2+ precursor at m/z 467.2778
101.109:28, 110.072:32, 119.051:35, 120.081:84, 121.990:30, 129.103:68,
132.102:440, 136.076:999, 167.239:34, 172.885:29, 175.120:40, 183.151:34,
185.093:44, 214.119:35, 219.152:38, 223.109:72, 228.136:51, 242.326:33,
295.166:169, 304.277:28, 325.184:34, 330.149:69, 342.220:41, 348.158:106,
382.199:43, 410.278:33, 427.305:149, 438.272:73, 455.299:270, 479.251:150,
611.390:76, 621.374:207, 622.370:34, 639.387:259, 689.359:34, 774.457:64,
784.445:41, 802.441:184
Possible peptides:
1. KVNIPSYL [confident]
Formula: C44H72N10O12 | Mass error: +8.5 ppm | Matched intensity: 82% | Neutral mass: 932.541 Da | Termini: one end was not made by the enzyme | Order not fixed by the main ion series: K1-I4
Assignments:
a1: 101.109
y1: 132.102
imm(Y): 136.076
int. PS: 185.093
int. VN: 214.119
int. NI: 228.136
y2: 295.166
b3-NH3: 325.184
int. PSY: 348.158
y3: 382.199
a4: 427.305
b4-NH3: 438.272
b4: 455.299
y4: 479.251
a6: 611.390
b6-H2O: 621.374
b6: 639.387
y6-NH3: 689.359
a7: 774.457
b7-H2O: 784.445
b7: 802.441

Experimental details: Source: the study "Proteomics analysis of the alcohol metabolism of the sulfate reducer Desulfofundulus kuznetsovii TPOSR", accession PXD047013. The material is from Desulfofundulus sp. TPOSR. Conditions of this sample: strain: TPOSR (DSM 110707); genome: GCF_011393055.1; material: cells; treatment: lactate (20 mM) as electron donor; time: mid-exponential phase. Cleaved with trypsin. Spectra from Orbitrap Exploris 480, fragmentation method HCD.